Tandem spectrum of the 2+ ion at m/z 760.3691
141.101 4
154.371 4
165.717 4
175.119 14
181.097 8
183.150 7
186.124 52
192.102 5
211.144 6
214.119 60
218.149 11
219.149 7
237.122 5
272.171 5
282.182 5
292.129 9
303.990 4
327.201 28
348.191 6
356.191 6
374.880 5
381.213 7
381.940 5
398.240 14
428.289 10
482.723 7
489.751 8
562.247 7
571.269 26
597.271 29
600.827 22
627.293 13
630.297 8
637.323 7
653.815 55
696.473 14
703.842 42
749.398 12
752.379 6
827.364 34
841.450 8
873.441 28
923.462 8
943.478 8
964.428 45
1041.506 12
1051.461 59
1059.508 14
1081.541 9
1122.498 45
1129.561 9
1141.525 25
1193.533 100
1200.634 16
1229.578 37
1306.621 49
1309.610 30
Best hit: NVIAASHAEFSSMR, probability 99%
Chemical formula: C64H102N20O21S
Theoretical neutral mass: 1518.7249 Da
Error: -0.8 ppm
Matched intensity: 56%
Observed mass: 1518.724 Da
Order taken from the database: N1-V2, A8-E9, F10-M13
Explained peaks: [(175.12, "y1+"), (186.12, "a2+"), (214.12, "b2+"), (327.20, "b3+"), (381.21, "b4-NH3+"), (398.24, "b4+"), (482.72, "y8++"), (597.27, "y11++"), (627.29, "y5+"), (653.82, "y12++"), (827.36, "y7+"), (964.43, "y8+"), (1051.46, "y9+"), (1122.50, "y10+"), (1193.53, "y11+"), (1306.62, "y12+")]

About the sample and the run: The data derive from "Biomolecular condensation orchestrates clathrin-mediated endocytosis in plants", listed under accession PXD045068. Source species: Arabidopsis thaliana. Experimental condition: strain: PSB-D; material: cell suspension culture. Protease: trypsin. Spectrometer: Q Exactive.